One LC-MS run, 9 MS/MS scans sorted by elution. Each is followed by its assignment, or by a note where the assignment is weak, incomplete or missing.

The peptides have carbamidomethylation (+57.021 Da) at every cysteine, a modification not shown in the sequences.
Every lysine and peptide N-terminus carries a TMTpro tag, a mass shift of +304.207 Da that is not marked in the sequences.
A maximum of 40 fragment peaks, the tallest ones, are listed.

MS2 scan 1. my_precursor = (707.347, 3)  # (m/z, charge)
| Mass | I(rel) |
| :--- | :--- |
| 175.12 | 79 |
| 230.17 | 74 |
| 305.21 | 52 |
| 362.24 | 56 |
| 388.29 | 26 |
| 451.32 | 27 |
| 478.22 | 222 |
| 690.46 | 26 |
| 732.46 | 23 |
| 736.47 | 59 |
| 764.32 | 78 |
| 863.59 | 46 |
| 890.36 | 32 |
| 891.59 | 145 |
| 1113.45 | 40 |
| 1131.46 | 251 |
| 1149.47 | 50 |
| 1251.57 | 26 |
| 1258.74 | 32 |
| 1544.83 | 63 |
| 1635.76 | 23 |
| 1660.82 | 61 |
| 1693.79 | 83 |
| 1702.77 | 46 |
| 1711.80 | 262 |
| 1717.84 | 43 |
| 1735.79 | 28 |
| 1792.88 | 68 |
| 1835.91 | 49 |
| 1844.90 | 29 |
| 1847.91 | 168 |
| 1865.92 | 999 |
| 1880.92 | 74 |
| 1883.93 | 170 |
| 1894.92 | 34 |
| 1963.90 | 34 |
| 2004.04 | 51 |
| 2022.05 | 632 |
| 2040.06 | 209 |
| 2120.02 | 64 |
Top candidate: GPKPGSGS[Phospho]GGGDSSER
Confidence: tentative, 60%
Other possibilities: GPKPGS[Phospho]GSGGGDSSER [doubtful, 30%]
Too few site-determining ions to place the modification firmly.
Species: Mus musculus | Measured neutral mass: 2119.019 Da
Peak identities for the leading candidate:
* 1131.46 = y13-H3PO4
* 478.22 = y4
* 891.59 = b3
* 175.12 = y1
* 764.32 = y8
* 2120.02 = prec
* 1544.83 = b12-H3PO4
* 1660.82 = y15-H3PO4
* 362.24 = b1
* 305.21 = whole tag
* 863.59 = a3
* 1258.74 = b8-H3PO4
* 890.36 = y10-H3PO4

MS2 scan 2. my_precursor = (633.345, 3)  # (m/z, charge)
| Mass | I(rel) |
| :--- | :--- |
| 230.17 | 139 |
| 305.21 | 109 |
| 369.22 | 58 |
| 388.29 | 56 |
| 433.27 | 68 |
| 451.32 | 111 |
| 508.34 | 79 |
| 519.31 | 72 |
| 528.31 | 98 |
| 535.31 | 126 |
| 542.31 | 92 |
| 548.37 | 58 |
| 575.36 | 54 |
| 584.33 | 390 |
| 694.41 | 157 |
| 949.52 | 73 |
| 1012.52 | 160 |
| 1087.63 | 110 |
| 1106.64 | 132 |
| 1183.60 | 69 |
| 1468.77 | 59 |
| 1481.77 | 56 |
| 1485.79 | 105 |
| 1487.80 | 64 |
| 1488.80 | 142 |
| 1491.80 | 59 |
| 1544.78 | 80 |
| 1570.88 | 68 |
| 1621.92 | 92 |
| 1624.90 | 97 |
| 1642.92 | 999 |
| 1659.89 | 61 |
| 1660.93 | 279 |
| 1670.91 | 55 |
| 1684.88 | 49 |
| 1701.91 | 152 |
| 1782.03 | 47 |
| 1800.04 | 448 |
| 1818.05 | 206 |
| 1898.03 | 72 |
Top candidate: QGKS[Phospho]DGEGK
Confidence: fairly confident, 90%
PTMs: phosphorylation on S4 | Explained intensity: 15% | Measured neutral mass: 1897.013 Da
Peak identities:
* 694.41 = y4
* 1106.64 = b5-H3PO4
* 451.32 = y1
* 305.21 = whole tag
* 508.34 = y2
* 949.52 = prec++
* 1898.03 = prec
* 433.27 = b1

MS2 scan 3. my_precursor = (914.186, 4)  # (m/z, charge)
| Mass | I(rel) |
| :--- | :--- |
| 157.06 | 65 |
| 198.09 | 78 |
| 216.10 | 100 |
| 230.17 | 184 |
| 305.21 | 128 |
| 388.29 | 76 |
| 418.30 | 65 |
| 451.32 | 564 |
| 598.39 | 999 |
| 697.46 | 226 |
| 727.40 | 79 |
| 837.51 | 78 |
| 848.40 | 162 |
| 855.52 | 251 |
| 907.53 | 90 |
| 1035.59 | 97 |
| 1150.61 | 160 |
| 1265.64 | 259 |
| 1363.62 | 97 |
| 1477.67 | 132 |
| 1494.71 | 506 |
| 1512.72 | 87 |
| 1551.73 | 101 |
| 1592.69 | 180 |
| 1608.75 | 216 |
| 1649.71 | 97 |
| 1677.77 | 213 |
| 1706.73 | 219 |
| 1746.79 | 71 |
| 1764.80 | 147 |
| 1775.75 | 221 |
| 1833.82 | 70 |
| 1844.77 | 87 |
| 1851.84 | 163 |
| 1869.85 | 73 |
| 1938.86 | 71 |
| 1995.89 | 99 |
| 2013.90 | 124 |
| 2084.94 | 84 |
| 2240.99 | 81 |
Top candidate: LTRYS[Phospho]QDDNDGGSSSSGASSVAGSQGTVFK
Confidence: leaning, 70%
Other possibilities: LT[Phospho]RYSQDDNDGGSSSSGASSVAGSQGTVFK [doubtful, 30%]
Too few site-determining ions to place the modification firmly.
Measured neutral mass: 3652.715 Da
Peak identities for the leading candidate:
* 598.39 = y2
* 451.32 = y1
* 1494.71 = b10-H3PO4
* 1265.64 = b8-H3PO4
* 855.52 = y5
* 697.46 = y3
* 1775.75 = b13-H2O
* 1706.73 = b12
* 1608.75 = b12-H3PO4
* 1592.69 = b10
* 848.40 = b13-H3PO4++
* 1150.61 = b7-H3PO4
* 1477.67 = b9
* 305.21 = whole tag
* 2013.90 = b17-H3PO4
* 1551.73 = b11-H3PO4
* 216.10 = SQ internal
* 1035.59 = b6-H3PO4
* 1363.62 = b8
* 1649.71 = b11
* 907.53 = b5-H3PO4
* 2084.94 = b18-H3PO4
* 727.40 = y12-H2O++
* 198.09 = SQ-H2O internal
* 837.51 = y5-H2O
* 1869.85 = b15-H3PO4
* 418.30 = b1

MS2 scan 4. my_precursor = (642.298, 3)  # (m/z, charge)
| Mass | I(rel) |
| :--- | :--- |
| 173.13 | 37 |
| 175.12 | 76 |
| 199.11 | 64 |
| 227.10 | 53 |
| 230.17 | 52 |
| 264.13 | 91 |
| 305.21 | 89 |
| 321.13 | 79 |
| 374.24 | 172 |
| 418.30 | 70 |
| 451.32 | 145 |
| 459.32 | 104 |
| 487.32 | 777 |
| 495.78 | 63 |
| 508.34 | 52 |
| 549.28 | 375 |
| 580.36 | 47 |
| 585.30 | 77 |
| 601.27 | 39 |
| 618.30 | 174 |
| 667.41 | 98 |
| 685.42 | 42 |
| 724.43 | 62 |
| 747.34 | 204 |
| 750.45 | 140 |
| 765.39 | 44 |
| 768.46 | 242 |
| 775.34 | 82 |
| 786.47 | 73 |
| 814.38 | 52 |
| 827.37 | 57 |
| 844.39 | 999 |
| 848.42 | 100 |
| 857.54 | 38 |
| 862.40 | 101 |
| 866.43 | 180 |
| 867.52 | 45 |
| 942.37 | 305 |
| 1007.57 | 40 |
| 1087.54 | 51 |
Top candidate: S[Phospho]LPTTVPES[Phospho]PNYR
Confidence: confident, 99%
PTMs: phosphorylation on S1 and phosphorylation on S9 | Explained intensity: 63% | Species: Mus musculus | Measured neutral mass: 1923.872 Da
Peak identities:
* 844.39 = y7-H3PO4
* 487.32 = b2-H3PO4
* 549.28 = y4
* 942.37 = y7
* 747.34 = y6-H3PO4
* 866.43 = b5-H2O
* 618.30 = y5-H3PO4
* 305.21 = whole tag
* 585.30 = b2
* 175.12 = y1
* 786.47 = b5-H3PO4
* 199.11 = PT internal
* 227.10 = PE internal
* 765.39 = b4-H2O
* 685.42 = b4-H3PO4

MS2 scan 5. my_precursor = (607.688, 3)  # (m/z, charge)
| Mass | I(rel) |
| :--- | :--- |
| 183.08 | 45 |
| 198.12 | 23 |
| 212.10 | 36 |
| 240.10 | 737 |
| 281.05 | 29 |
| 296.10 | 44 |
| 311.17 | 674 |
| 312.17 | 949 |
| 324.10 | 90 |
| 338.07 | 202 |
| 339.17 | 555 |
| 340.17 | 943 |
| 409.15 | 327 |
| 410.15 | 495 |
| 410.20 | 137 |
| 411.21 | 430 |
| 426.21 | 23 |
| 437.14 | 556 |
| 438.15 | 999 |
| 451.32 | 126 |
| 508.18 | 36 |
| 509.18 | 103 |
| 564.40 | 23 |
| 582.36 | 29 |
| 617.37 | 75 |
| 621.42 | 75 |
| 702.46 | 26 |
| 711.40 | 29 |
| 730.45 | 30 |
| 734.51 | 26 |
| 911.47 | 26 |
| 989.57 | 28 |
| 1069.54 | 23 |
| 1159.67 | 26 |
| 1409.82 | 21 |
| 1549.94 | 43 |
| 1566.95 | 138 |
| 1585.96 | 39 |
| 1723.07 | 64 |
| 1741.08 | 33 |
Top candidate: RSSIT[Phospho]SALGLK
Confidence: tentative, 40%
Other possibilities: RSS[Phospho]ITSALGLK [doubtful, 20%]; RS[Phospho]SITSALGLK [doubtful, 15%]; RSSITS[Phospho]ALGLK [doubtful, 10%]
Too few site-determining ions to place the modification firmly.
Species: Mus musculus | Measured neutral mass: 1820.042 Da
Peak identities for the leading candidate:
* 451.32 = y1
* 617.37 = b3-H2O
* 621.42 = y3
* 730.45 = b4-H2O
* 989.57 = b7-H3PO4
* 911.47 = b5-H2O
* 734.51 = y4
* 1159.67 = b9-H3PO4
* 564.40 = y2
* 1069.54 = b7-H2O

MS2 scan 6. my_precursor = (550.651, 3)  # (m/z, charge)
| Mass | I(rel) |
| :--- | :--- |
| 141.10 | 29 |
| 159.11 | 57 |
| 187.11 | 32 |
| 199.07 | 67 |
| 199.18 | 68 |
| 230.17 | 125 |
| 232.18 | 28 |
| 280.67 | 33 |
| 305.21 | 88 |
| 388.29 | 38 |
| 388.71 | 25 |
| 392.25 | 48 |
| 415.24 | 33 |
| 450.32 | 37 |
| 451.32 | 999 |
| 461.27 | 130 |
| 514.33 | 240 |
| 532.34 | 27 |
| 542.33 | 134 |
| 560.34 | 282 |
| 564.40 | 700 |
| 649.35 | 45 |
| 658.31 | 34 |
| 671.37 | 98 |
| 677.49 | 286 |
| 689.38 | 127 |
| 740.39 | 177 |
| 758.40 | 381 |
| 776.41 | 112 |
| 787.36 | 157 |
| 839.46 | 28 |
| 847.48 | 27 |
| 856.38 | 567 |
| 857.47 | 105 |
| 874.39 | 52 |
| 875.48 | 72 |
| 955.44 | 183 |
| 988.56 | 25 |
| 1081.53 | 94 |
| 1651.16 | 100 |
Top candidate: SS[Phospho]VESVLIK
Confidence: confident, 98%
PTMs: phosphorylation on S2 | Explained intensity: 67% | Species: Mus musculus | Measured neutral mass: 1648.931 Da
Peak identities:
* 451.32 = y1
* 564.40 = y2
* 856.38 = b5-H2O
* 677.49 = y3
* 560.34 = b3-H3PO4
* 955.44 = b6-H2O
* 787.36 = b4
* 461.27 = b2-H3PO4
* 689.38 = b4-H3PO4
* 776.41 = b5-H3PO4
* 305.21 = whole tag
* 875.48 = b6-H3PO4
* 159.11 = SV-CO internal
* 874.39 = b5
* 392.25 = b1
* 658.31 = b3
* 187.11 = SV internal
* 988.56 = b7-H3PO4

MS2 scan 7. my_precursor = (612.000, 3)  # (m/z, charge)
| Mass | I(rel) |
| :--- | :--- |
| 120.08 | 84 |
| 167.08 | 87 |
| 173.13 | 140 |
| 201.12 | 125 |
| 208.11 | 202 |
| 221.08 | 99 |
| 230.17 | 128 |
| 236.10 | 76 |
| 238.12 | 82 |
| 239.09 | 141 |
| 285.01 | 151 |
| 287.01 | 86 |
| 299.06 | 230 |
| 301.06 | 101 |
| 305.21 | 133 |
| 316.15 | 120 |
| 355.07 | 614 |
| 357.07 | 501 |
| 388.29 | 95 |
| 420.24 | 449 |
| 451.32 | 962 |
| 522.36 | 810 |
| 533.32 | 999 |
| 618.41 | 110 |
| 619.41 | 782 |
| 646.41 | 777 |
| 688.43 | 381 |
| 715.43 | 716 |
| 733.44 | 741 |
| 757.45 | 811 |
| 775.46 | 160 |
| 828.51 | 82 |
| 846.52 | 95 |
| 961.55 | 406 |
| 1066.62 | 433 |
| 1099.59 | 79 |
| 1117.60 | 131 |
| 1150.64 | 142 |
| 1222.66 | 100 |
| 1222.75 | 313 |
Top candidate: DLISLDSS[Phospho]PAK
Confidence: fairly confident, 90%
Other possibilities: DLISLDS[Phospho]SPAK [doubtful, 5%]
Too few site-determining ions to place the modification firmly.
PTMs: phosphorylation on S8 | Explained intensity: 64% | Species: Mus musculus | Measured neutral mass: 1832.978 Da
Peak identities for the leading candidate:
* 533.32 = b2
* 451.32 = y1
* 522.36 = y2
* 619.41 = y3
* 646.41 = b3
* 733.44 = b4
* 715.43 = b4-H2O
* 420.24 = b1
* 961.55 = b6
* 688.43 = y4-H3PO4
* 775.46 = y5-H3PO4
* 173.13 = IS-CO internal
* 305.21 = whole tag
* 1117.60 = b8-H3PO4
* 201.12 = IS internal
* 316.15 = SLD internal
* 618.41 = a3
* 846.52 = b5
* 828.51 = b5-H2O

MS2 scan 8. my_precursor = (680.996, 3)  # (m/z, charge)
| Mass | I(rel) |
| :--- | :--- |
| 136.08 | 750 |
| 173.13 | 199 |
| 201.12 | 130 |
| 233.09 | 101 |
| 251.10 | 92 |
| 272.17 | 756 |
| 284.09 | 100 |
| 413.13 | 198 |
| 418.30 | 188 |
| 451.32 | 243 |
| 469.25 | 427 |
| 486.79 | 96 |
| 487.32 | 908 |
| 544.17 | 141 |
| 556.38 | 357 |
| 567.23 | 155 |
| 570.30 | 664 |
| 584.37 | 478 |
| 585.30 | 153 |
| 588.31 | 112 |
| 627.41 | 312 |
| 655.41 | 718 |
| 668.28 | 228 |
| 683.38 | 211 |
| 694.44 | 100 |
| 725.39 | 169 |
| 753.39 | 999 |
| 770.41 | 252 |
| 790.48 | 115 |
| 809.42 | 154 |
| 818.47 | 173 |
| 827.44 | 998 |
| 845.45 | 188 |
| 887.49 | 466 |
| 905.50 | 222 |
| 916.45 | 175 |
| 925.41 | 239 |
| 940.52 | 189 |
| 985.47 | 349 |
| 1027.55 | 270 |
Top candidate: LS[Phospho]PAYSLGSLTGAS[Phospho]PR
Confidence: confident, 99%
PTMs: phosphorylation on S2 and phosphorylation on S14 | Explained intensity: 80% | Species: Mus musculus | Measured neutral mass: 2039.966 Da
Peak identities:
* 753.39 = b4
* 827.44 = y9-H3PO4
* 487.32 = b2-H3PO4
* 272.17 = y2
* 136.08 = Imm-Y
* 655.41 = b4-H3PO4
* 570.30 = y6-H3PO4
* 584.37 = b3-H3PO4
* 469.25 = y5-H3PO4
* 985.47 = b6-H2O
* 1027.55 = y11-H3PO4
* 770.41 = y8-H3PO4
* 925.41 = y9
* 668.28 = y6
* 905.50 = b6-H3PO4
* 683.38 = y7-H3PO4
* 173.13 = SL-CO internal
* 940.52 = y10-H3PO4
* 418.30 = b1
* 916.45 = b5
* 818.47 = b5-H3PO4
* 725.39 = a4
* 567.23 = y5
* 585.30 = b2
* 201.12 = SL internal
* 233.09 = YS-H2O internal
* 251.10 = YS internal

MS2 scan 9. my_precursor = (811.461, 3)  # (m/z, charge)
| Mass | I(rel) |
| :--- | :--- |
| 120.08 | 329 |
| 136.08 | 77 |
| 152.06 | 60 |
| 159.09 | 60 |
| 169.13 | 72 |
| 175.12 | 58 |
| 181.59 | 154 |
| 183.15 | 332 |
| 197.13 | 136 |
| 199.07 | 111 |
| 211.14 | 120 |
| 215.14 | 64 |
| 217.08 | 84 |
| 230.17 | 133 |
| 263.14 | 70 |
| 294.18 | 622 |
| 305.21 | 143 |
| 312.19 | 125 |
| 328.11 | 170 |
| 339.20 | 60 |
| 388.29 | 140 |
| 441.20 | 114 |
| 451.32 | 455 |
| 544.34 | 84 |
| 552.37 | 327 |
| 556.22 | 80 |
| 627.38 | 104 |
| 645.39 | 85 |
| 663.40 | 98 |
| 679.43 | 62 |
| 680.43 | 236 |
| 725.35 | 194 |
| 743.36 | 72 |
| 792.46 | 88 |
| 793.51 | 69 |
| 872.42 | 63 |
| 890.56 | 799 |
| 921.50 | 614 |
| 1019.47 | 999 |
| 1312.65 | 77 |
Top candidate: GS[Phospho]LTFEPLTLVPIQTK
Confidence: confident, 98%
PTMs: phosphorylation on S2 | Explained intensity: 81% | Species: Mus musculus | Measured neutral mass: 2431.361 Da
Peak identities:
* 1019.47 = b6
* 890.56 = y5
* 294.18 = PLT-H2O internal
* 921.50 = b6-H3PO4
* 451.32 = y1
* 183.15 = PL-CO internal
* 120.08 = Imm-F
* 552.37 = y2
* 680.43 = y3
* 725.35 = b4-H2O
* 305.21 = whole tag
* 197.13 = VP internal
* 312.19 = PLT internal
* 211.14 = PL internal
* 663.40 = y3-NH3
* 792.46 = b5-H3PO4
* 645.39 = b4-H3PO4
* 544.34 = b3-H3PO4
* 1312.65 = b9-H2O
* 169.13 = VP-CO internal
* 743.36 = b4
* 793.51 = y4
* 215.14 = LT internal
* 872.42 = b5-H2O
* 339.20 = PIQ internal

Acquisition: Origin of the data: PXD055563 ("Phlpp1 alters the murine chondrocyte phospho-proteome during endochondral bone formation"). organism=Mus musculus. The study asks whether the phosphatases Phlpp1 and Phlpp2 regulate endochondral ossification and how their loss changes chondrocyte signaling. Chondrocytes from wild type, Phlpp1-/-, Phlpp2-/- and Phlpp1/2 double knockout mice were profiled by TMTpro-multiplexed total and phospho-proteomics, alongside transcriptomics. Sample conditions: material: chondrocytes; extract: phosphopeptide enriched (Fe-NTA); fraction: 11. Digestion was done with trypsin. The experiment used Orbitrap Fusion Lumos as its mass spectrometer.